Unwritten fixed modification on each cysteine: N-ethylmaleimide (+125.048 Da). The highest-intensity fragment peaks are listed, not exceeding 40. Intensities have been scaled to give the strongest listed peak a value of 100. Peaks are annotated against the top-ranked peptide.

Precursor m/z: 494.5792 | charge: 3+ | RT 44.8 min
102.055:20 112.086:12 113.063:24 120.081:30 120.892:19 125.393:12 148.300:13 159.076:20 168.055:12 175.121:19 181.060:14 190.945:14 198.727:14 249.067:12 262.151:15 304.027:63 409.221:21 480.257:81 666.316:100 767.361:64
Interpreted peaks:
175.121 → y1
262.151 → y2
409.221 → y3
480.257 → y4
666.316 → y6
767.361 → y7
159.076 → int TG
102.055 → immonium E
112.086 → immonium R-NH3
120.081 → immonium F
Sequence: TNDTLAVTGEAFSR
Est. probability: 0.90
Modifications: none
Theoretical neutral mass: 1480.7158 Da
Precursor error: -0.0 ppm
Bond coverage: 6 of 13
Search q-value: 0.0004
From protein: L-cystine-binding protein TcyJ (tcyJ, P0AEM9)
Position in protein: 208-221
Organism: Escherichia coli
Precursor neutral mass: 1480.716 Da
Order taken from the database: T1-V7, G9-E10

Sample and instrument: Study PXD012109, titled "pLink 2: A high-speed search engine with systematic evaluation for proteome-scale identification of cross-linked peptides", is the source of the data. The origin of the sample is Escherichia coli. Conditions of this sample: material: periplasmic proteins; medium: M9 medium; mixed: unlabeled and 15N-labeled cells; fraction: 7. Protease for the digest: trypsin. For these measurements the instrument was Q Exactive and fragmentation was done by HCD.